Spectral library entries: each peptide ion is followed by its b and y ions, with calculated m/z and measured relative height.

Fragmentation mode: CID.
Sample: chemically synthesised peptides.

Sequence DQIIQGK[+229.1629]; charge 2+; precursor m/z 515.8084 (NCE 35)
m/z=787.524 h=0.130 assignment=y_5; m/z=674.440 h=0.510 assignment=y_4; m/z=655.341 h=0.070 assignment=b_6; m/z=598.320 h=0.230 assignment=b_5; m/z=561.356 h=1.000 assignment=y_3; m/z=470.261 h=0.670 assignment=b_4; m/z=458.295 h=0.040 assignment=y_6++; m/z=433.297 h=0.670 assignment=y_2; m/z=394.266 h=0.100 assignment=y_5++; m/z=376.276 h=0.160 assignment=y_1;
m/z=357.177 h=0.550 assignment=b_3; m/z=337.724 h=0.030 assignment=y_4++; m/z=244.093 h=0.300 assignment=b_2

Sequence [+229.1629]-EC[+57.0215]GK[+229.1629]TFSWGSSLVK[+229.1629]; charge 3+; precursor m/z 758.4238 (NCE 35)
m/z=1340.741 h=0.088 assignment=y_10; m/z=1268.671 h=0.088 assignment=b_7; m/z=1239.693 h=0.118 assignment=y_9; m/z=1181.639 h=0.059 assignment=b_6; m/z=1092.625 h=0.323 assignment=y_8; m/z=1034.570 h=0.029 assignment=b_5; m/z=1005.593 h=0.382 assignment=y_7; m/z=958.029 h=0.824 assignment=y_13++; m/z=949.498 h=1.000 assignment=b_13++; m/z=933.523 h=0.059 assignment=b_4;
m/z=899.964 h=0.824 assignment=b_12++; m/z=878.014 h=0.147 assignment=y_12++; m/z=849.503 h=0.088 assignment=y_11++; m/z=843.422 h=0.441 assignment=b_11++; m/z=819.514 h=0.941 assignment=y_6; m/z=799.906 h=0.588 assignment=b_10++; m/z=762.492 h=0.206 assignment=y_5; m/z=727.879 h=0.559 assignment=b_8++; m/z=675.460 h=0.441 assignment=y_4; m/z=634.839 h=0.765 assignment=b_7++;
m/z=620.350 h=0.029 assignment=y_9++; m/z=591.323 h=0.735 assignment=b_6++; m/z=588.428 h=0.382 assignment=y_3; m/z=576.265 h=0.088 assignment=b_3; m/z=519.243 h=0.147 assignment=b_2; m/z=517.789 h=0.265 assignment=b_5++; m/z=503.300 h=0.088 assignment=y_7++; m/z=475.344 h=0.735 assignment=y_2; m/z=467.265 h=0.177 assignment=b_4++; m/z=376.276 h=0.824 assignment=y_1;
m/z=359.213 h=0.235 assignment=b_1

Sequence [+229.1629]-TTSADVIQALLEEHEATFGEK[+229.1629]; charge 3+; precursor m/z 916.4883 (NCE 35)
m/z=1702.885 h=0.021 assignment=y_13; m/z=1631.848 h=0.032 assignment=y_12; m/z=1600.863 h=0.266 assignment=b_13; m/z=1518.764 h=0.106 assignment=y_11; m/z=1471.821 h=0.181 assignment=b_12; m/z=1405.680 h=0.213 assignment=y_10; m/z=1342.778 h=0.170 assignment=b_11; m/z=1276.637 h=0.223 assignment=y_9; m/z=1229.694 h=0.330 assignment=b_10; m/z=1209.124 h=0.085 assignment=y_20++;
m/z=1186.595 h=0.383 assignment=b_20++; m/z=1158.600 h=0.053 assignment=y_19++; m/z=1147.594 h=0.511 assignment=y_8; m/z=1122.073 h=0.149 assignment=b_19++; m/z=1116.610 h=0.362 assignment=b_9; m/z=1115.084 h=0.043 assignment=y_18++; m/z=1093.562 h=0.149 assignment=b_18++; m/z=1079.565 h=0.085 assignment=y_17++; m/z=1045.573 h=0.287 assignment=b_8; m/z=1022.052 h=0.181 assignment=y_16++;
m/z=1020.028 h=0.298 assignment=b_17++; m/z=1010.536 h=0.979 assignment=y_7; m/z=972.517 h=0.043 assignment=y_15++; m/z=969.505 h=0.394 assignment=b_16++; m/z=933.986 h=0.617 assignment=b_15++; m/z=917.514 h=0.181 assignment=b_7; m/z=881.493 h=1.000 assignment=y_6; m/z=869.465 h=0.458 assignment=b_14++; m/z=851.946 h=0.053 assignment=y_13++; m/z=816.428 h=0.106 assignment=y_12++;
m/z=810.456 h=0.649 assignment=y_5; m/z=804.430 h=0.883 assignment=b_6; m/z=759.885 h=0.043 assignment=y_11++; m/z=709.408 h=0.564 assignment=y_4; m/z=705.362 h=0.660 assignment=b_5; m/z=703.344 h=0.064 assignment=y_10++; m/z=638.822 h=0.064 assignment=y_9++; m/z=590.335 h=0.053 assignment=b_4; m/z=574.301 h=0.234 assignment=y_8++; m/z=562.340 h=0.542 assignment=y_3;
m/z=519.298 h=0.043 assignment=b_3; m/z=505.318 h=0.096 assignment=y_2; m/z=432.266 h=0.032 assignment=b_2; m/z=376.276 h=0.277 assignment=y_1; m/z=331.218 h=0.021 assignment=b_1

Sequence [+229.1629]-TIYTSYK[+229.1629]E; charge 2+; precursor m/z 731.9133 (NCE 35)
m/z=1132.609 h=0.400 assignment=y_7; m/z=1019.525 h=0.820 assignment=y_6; m/z=958.508 h=0.090 assignment=b_6; m/z=856.461 h=0.550 assignment=y_5; m/z=795.445 h=0.120 assignment=b_5; m/z=755.414 h=0.350 assignment=y_4; m/z=708.413 h=0.270 assignment=b_4; m/z=668.382 h=0.290 assignment=y_3; m/z=658.387 h=1.000 assignment=b_7++; m/z=607.365 h=0.370 assignment=b_3;
m/z=505.318 h=0.200 assignment=y_2; m/z=444.302 h=0.390 assignment=b_2; m/z=331.218 h=0.340 assignment=b_1

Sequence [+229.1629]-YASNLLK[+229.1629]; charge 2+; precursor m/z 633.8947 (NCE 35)
m/z=891.514 h=0.770 assignment=b_6; m/z=874.556 h=1.000 assignment=y_6; m/z=803.519 h=0.660 assignment=y_5; m/z=778.430 h=0.660 assignment=b_5; m/z=716.487 h=0.260 assignment=y_4; m/z=665.346 h=0.320 assignment=b_4; m/z=602.444 h=0.260 assignment=y_3; m/z=551.303 h=0.230 assignment=b_3; m/z=489.360 h=0.600 assignment=y_2; m/z=464.271 h=0.440 assignment=b_2;
m/z=393.234 h=0.560 assignment=b_1; m/z=376.276 h=0.830 assignment=y_1; m/z=358.747 h=0.050 assignment=y_4++

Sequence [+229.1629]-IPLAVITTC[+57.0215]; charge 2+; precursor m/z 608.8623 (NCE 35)
m/z=1038.676 h=0.404 assignment=b_8; m/z=937.628 h=0.654 assignment=b_7; m/z=874.470 h=0.135 assignment=y_8; m/z=836.581 h=1.000 assignment=b_6; m/z=723.497 h=0.539 assignment=b_5; m/z=664.333 h=0.038 assignment=y_6; m/z=624.428 h=0.096 assignment=b_4; m/z=593.296 h=0.327 assignment=y_5; m/z=553.391 h=0.135 assignment=b_3; m/z=494.228 h=0.558 assignment=y_4;
m/z=440.307 h=0.038 assignment=b_2; m/z=381.144 h=0.481 assignment=y_3; m/z=343.254 h=0.135 assignment=b_1; m/z=280.096 h=0.327 assignment=y_2; m/z=179.048 h=0.135 assignment=y_1

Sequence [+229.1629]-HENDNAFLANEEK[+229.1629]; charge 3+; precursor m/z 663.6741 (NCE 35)
m/z=1241.611 h=0.020 assignment=b_9; m/z=1170.574 h=0.090 assignment=b_8; m/z=1079.593 h=0.020 assignment=y_7; m/z=1057.490 h=0.060 assignment=b_7; m/z=932.525 h=0.060 assignment=y_6; m/z=910.422 h=0.060 assignment=b_6; m/z=839.385 h=0.020 assignment=b_5; m/z=819.441 h=0.150 assignment=y_5; m/z=811.897 h=0.010 assignment=y_12++; m/z=807.373 h=0.240 assignment=b_12++;
m/z=748.404 h=0.220 assignment=y_4; m/z=747.375 h=0.020 assignment=y_11++; m/z=742.852 h=1.000 assignment=b_11++; m/z=725.342 h=0.030 assignment=b_4; m/z=678.331 h=0.170 assignment=b_10++; m/z=634.361 h=0.190 assignment=y_3; m/z=632.840 h=0.140 assignment=y_9++; m/z=621.309 h=0.540 assignment=b_9++; m/z=610.315 h=0.050 assignment=b_3; m/z=585.791 h=0.710 assignment=b_8++;
m/z=575.819 h=0.080 assignment=y_8++; m/z=540.300 h=0.050 assignment=y_7++; m/z=529.249 h=0.450 assignment=b_7++; m/z=505.318 h=0.340 assignment=y_2; m/z=496.272 h=0.030 assignment=b_2; m/z=466.766 h=0.040 assignment=y_6++; m/z=455.714 h=0.260 assignment=b_6++; m/z=420.196 h=0.050 assignment=b_5++; m/z=410.224 h=0.030 assignment=y_5++; m/z=376.276 h=0.350 assignment=y_1;
m/z=374.706 h=0.030 assignment=y_4++; m/z=248.639 h=0.090 assignment=b_2++

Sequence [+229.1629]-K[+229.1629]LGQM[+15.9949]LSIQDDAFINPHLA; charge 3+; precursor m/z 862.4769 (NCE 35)
m/z=1440.712 h=0.010 assignment=y_13; m/z=1353.680 h=0.010 assignment=y_12; m/z=1345.828 h=0.020 assignment=b_8; m/z=1240.596 h=0.030 assignment=y_11; m/z=1145.712 h=0.020 assignment=b_6; m/z=1123.616 h=0.020 assignment=b_16++; m/z=1112.537 h=0.060 assignment=y_10; m/z=1075.090 h=1.000 assignment=b_15++; m/z=1032.628 h=0.010 assignment=b_5; m/z=1018.069 h=0.380 assignment=b_14++;
m/z=997.510 h=0.050 assignment=y_9; m/z=961.526 h=0.470 assignment=b_13++; m/z=943.459 h=0.020 assignment=y_17++; m/z=914.949 h=0.010 assignment=y_16++; m/z=887.992 h=0.330 assignment=b_12++; m/z=885.592 h=0.020 assignment=b_4; m/z=882.483 h=0.060 assignment=y_8; m/z=852.474 h=0.150 assignment=b_11++; m/z=850.919 h=0.030 assignment=y_15++; m/z=811.446 h=0.240 assignment=y_7;
m/z=794.960 h=0.990 assignment=b_10++; m/z=777.402 h=0.040 assignment=y_14++; m/z=757.534 h=0.040 assignment=b_3; m/z=737.447 h=0.120 assignment=b_9++; m/z=720.859 h=0.030 assignment=y_13++; m/z=700.512 h=0.030 assignment=b_2; m/z=677.344 h=0.010 assignment=y_12++; m/z=673.418 h=0.090 assignment=b_8++; m/z=664.378 h=0.090 assignment=y_6; m/z=620.801 h=0.010 assignment=y_11++;
m/z=616.875 h=0.120 assignment=b_7++; m/z=587.428 h=0.050 assignment=b_1; m/z=573.359 h=0.080 assignment=b_6++; m/z=551.294 h=0.040 assignment=y_5; m/z=516.817 h=0.050 assignment=b_5++; m/z=443.300 h=0.030 assignment=b_4++; m/z=437.251 h=0.130 assignment=y_4; m/z=340.198 h=0.050 assignment=y_3

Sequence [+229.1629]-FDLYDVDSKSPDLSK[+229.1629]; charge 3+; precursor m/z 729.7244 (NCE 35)
m/z=1312.662 h=0.080 assignment=b_9; m/z=1304.726 h=0.020 assignment=y_10; m/z=1184.567 h=0.210 assignment=b_8; m/z=1097.535 h=0.370 assignment=b_7; m/z=1090.631 h=0.020 assignment=y_8; m/z=1003.599 h=0.020 assignment=y_7; m/z=982.508 h=0.190 assignment=b_6; m/z=906.449 h=0.050 assignment=b_14++; m/z=905.967 h=0.030 assignment=y_14++; m/z=883.440 h=0.350 assignment=b_5;
m/z=875.504 h=0.520 assignment=y_6; m/z=862.933 h=0.040 assignment=b_13++; m/z=848.454 h=0.100 assignment=y_13++; m/z=806.391 h=0.160 assignment=b_12++; m/z=791.912 h=0.030 assignment=y_12++; m/z=788.472 h=1.000 assignment=y_5; m/z=768.413 h=0.080 assignment=b_4; m/z=748.877 h=0.020 assignment=b_11++; m/z=710.380 h=0.060 assignment=y_11++; m/z=700.351 h=0.540 assignment=b_10++;
m/z=691.419 h=0.660 assignment=y_4; m/z=656.835 h=0.040 assignment=b_9++; m/z=652.867 h=0.140 assignment=y_10++; m/z=605.350 h=0.070 assignment=b_3; m/z=603.332 h=0.050 assignment=y_9++; m/z=576.392 h=0.310 assignment=y_3; m/z=545.819 h=0.180 assignment=y_8++; m/z=502.303 h=0.040 assignment=y_7++; m/z=492.266 h=0.100 assignment=b_2; m/z=463.308 h=0.210 assignment=y_2;
m/z=438.255 h=0.060 assignment=y_6++; m/z=394.739 h=0.040 assignment=y_5++; m/z=377.239 h=0.050 assignment=b_1; m/z=376.276 h=0.150 assignment=y_1

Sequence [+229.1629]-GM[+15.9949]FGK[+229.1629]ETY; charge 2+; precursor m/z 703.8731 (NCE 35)
m/z=1120.555 h=0.050 assignment=y_7; m/z=973.519 h=0.200 assignment=y_6; m/z=826.451 h=0.220 assignment=y_5; m/z=769.429 h=0.050 assignment=y_4; m/z=638.317 h=0.040 assignment=b_4; m/z=613.336 h=0.690 assignment=b_7++; m/z=581.295 h=0.570 assignment=b_3; m/z=562.812 h=1.000 assignment=b_6++; m/z=560.781 h=0.040 assignment=y_7++; m/z=498.291 h=0.140 assignment=b_5++;
m/z=487.263 h=0.010 assignment=y_6++; m/z=434.227 h=0.090 assignment=b_2; m/z=287.192 h=0.080 assignment=b_1; m/z=283.129 h=0.010 assignment=y_2

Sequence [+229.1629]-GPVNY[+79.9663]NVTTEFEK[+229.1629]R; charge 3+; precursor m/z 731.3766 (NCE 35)
m/z=1660.746 h=0.080 assignment=b_12; m/z=1531.703 h=0.020 assignment=b_11; m/z=1384.635 h=0.100 assignment=b_10; m/z=1352.737 h=0.010 assignment=y_9; m/z=1238.694 h=0.050 assignment=y_8; m/z=1154.544 h=0.040 assignment=b_8; m/z=1139.626 h=0.120 assignment=y_7; m/z=1053.497 h=0.250 assignment=b_7; m/z=1038.578 h=0.110 assignment=y_6; m/z=1009.505 h=1.000 assignment=b_13++;
m/z=954.428 h=0.420 assignment=b_6; m/z=953.469 h=0.780 assignment=y_13++; m/z=937.530 h=0.090 assignment=y_5; m/z=904.943 h=0.160 assignment=y_12++; m/z=855.409 h=0.300 assignment=y_11++; m/z=840.385 h=0.080 assignment=b_5; m/z=808.488 h=0.100 assignment=y_4; m/z=798.387 h=0.100 assignment=y_10++; m/z=676.872 h=0.050 assignment=y_9++; m/z=661.419 h=0.040 assignment=y_3;
m/z=619.851 h=0.160 assignment=y_8++; m/z=597.356 h=0.230 assignment=b_4; m/z=570.317 h=0.540 assignment=y_7++; m/z=532.377 h=0.120 assignment=y_2; m/z=519.793 h=0.310 assignment=y_6++; m/z=483.313 h=0.280 assignment=b_3; m/z=469.269 h=0.190 assignment=y_5++; m/z=404.748 h=0.620 assignment=y_4++; m/z=384.244 h=0.020 assignment=b_2; m/z=331.213 h=0.050 assignment=y_3++;
m/z=287.192 h=0.180 assignment=b_1; m/z=266.692 h=0.620 assignment=y_2++

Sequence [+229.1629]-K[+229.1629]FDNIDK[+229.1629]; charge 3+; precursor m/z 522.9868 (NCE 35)
m/z=980.525 h=0.020 assignment=y_6; m/z=849.523 h=0.030 assignment=b_3; m/z=833.457 h=0.020 assignment=y_5; m/z=718.430 h=0.360 assignment=y_4; m/z=604.387 h=0.070 assignment=y_3; m/z=596.342 h=0.410 assignment=b_6++; m/z=587.428 h=0.030 assignment=b_1; m/z=538.829 h=0.060 assignment=b_5++; m/z=491.303 h=0.130 assignment=y_2; m/z=482.287 h=0.200 assignment=b_4++;
m/z=425.265 h=1.000 assignment=b_3++; m/z=376.276 h=0.290 assignment=y_1; m/z=367.752 h=0.030 assignment=b_2++; m/z=294.218 h=0.030 assignment=b_1++

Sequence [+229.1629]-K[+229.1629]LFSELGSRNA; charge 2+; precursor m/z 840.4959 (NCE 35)
m/z=1320.793 h=0.030 assignment=b_8; m/z=1233.761 h=0.040 assignment=b_7; m/z=1176.739 h=0.080 assignment=b_6; m/z=1093.564 h=0.230 assignment=y_10; m/z=1063.655 h=0.340 assignment=b_5; m/z=980.480 h=0.110 assignment=y_9; m/z=934.613 h=0.070 assignment=b_4; m/z=847.581 h=0.060 assignment=b_3; m/z=833.411 h=0.030 assignment=y_8; m/z=795.972 h=1.000 assignment=b_10++;
m/z=746.379 h=0.210 assignment=y_7; m/z=738.951 h=0.320 assignment=b_9++; m/z=700.512 h=0.120 assignment=b_2; m/z=660.900 h=0.100 assignment=b_8++; m/z=617.337 h=0.420 assignment=y_6; m/z=588.873 h=0.120 assignment=b_6++; m/z=587.428 h=0.270 assignment=b_1; m/z=532.331 h=0.090 assignment=b_5++; m/z=504.252 h=0.040 assignment=y_5; m/z=447.231 h=0.020 assignment=y_4

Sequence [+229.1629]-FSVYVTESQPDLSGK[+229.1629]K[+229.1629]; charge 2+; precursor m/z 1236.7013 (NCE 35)
m/z=1910.063 h=0.120 assignment=y_13; m/z=1747.000 h=0.150 assignment=y_12; m/z=1739.869 h=0.020 assignment=b_14; m/z=1682.848 h=0.040 assignment=b_13; m/z=1647.932 h=0.410 assignment=y_11; m/z=1595.815 h=0.050 assignment=b_12; m/z=1546.884 h=0.150 assignment=y_10; m/z=1482.731 h=0.330 assignment=b_11; m/z=1417.842 h=0.340 assignment=y_9; m/z=1367.704 h=0.010 assignment=b_10;
m/z=1330.809 h=0.080 assignment=y_8; m/z=1270.652 h=0.340 assignment=b_9; m/z=1202.751 h=1.000 assignment=y_7; m/z=1142.593 h=0.190 assignment=b_8; m/z=1105.698 h=0.050 assignment=y_6; m/z=1055.561 h=0.300 assignment=b_7; m/z=1049.067 h=0.150 assignment=b_15++; m/z=1005.070 h=0.020 assignment=y_14++; m/z=990.671 h=0.690 assignment=y_5; m/z=955.535 h=0.060 assignment=y_13++;
m/z=926.518 h=0.160 assignment=b_6; m/z=877.587 h=0.190 assignment=y_4; m/z=874.004 h=0.030 assignment=y_12++; m/z=825.471 h=0.390 assignment=b_5; m/z=824.470 h=0.040 assignment=y_11++; m/z=790.555 h=0.160 assignment=y_3; m/z=733.534 h=0.040 assignment=y_2; m/z=726.402 h=0.400 assignment=b_4; m/z=709.424 h=0.030 assignment=y_9++; m/z=563.339 h=0.220 assignment=b_3;
m/z=464.271 h=0.140 assignment=b_2; m/z=377.239 h=0.050 assignment=b_1; m/z=376.276 h=0.050 assignment=y_1